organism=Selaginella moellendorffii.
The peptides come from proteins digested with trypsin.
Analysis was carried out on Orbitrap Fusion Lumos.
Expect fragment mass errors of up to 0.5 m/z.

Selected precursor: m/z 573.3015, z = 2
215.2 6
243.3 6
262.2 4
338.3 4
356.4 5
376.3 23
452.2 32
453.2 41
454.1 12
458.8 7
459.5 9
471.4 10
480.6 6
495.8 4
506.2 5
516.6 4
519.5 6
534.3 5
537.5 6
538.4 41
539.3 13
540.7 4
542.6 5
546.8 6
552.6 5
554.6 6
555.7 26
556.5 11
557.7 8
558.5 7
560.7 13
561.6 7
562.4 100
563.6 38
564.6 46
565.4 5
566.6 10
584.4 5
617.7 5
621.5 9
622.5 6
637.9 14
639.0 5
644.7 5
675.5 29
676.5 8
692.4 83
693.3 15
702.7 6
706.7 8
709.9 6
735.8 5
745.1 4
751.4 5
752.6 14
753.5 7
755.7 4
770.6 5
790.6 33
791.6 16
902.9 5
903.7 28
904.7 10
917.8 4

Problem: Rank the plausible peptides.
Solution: ELLDIWNSR, 0.99

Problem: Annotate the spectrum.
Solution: y2 = 262.2, y3 = 376.3, y4 = 562.4, y5 = 675.5, y6 = 790.6, y7 = 903.7, y7++ = 452.2, b2 = 243.3, b3 = 356.4, b4 = 471.4, b5 = 584.4, b6 = 770.6, b6-H2O = 752.6, a2 = 215.2, precursor-H2O++ = 564.6, y5 isotope = 676.5, b6-H2O isotope = 753.5, y6 isotope = 791.6, y7 isotope = 904.7

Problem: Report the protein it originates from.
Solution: Formamidase (SELMODRAFT_174562, D8RV56), residues 172 to 180; the same sequence is also encoded elsewhere (other genes: 1).

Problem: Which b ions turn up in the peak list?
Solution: b2, b3, b4, b5 and b6.

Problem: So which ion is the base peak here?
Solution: What appears at m/z 562.4 is y4, namely the last 4 residues (WNSR), charge 1+.

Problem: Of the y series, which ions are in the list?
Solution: y2, y3, y4, y5, y6 and y7.